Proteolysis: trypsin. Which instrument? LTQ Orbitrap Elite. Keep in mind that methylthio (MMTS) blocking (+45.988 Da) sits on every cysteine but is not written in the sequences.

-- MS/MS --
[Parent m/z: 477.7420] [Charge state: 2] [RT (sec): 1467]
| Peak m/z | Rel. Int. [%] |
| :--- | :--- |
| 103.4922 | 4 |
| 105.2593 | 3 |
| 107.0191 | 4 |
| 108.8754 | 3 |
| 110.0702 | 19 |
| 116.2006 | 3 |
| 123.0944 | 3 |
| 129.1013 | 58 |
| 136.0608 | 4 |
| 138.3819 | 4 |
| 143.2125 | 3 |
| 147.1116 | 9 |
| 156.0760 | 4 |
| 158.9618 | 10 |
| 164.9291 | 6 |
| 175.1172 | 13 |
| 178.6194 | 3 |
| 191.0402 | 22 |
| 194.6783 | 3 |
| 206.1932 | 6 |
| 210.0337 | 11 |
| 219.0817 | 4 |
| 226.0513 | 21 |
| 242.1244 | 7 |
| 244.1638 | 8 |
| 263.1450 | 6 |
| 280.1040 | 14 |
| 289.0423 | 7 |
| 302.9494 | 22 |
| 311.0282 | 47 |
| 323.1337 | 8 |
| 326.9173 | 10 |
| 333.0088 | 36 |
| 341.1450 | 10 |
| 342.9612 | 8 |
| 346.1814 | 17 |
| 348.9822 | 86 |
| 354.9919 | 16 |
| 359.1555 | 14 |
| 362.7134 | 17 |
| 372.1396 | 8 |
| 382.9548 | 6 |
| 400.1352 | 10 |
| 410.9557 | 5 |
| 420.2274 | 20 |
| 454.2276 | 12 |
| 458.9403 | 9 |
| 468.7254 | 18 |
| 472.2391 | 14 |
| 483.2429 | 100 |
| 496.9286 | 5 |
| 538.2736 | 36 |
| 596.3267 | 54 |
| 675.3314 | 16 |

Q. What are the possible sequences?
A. DDKIHNGR (secure)

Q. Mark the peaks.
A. 110.0702: imm(H); 175.1172: y1; 242.1244: y4^2+; 341.1450: b3-18; 346.1814: y3; 359.1555: b3; 362.7134: y6^2+; 420.2274: y7^2+; 454.2276: b4-18; 472.2391: b4; 483.2429: y4; 596.3267: y5

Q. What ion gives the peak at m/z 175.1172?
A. The m/z 175.1172 peak is y1, meaning the last residue (R), charge 1+.

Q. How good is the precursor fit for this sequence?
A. Calculated m/z 477.7412 implies an error of +1.6 ppm.

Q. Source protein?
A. GLOBIN domain-containing protein (HPBE_LOCUS26522, A0A183GV03), residues 41 to 48 (other genes whose proteins hold it: 1).

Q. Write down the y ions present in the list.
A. y1, y3, y4, y5, y6 and y7.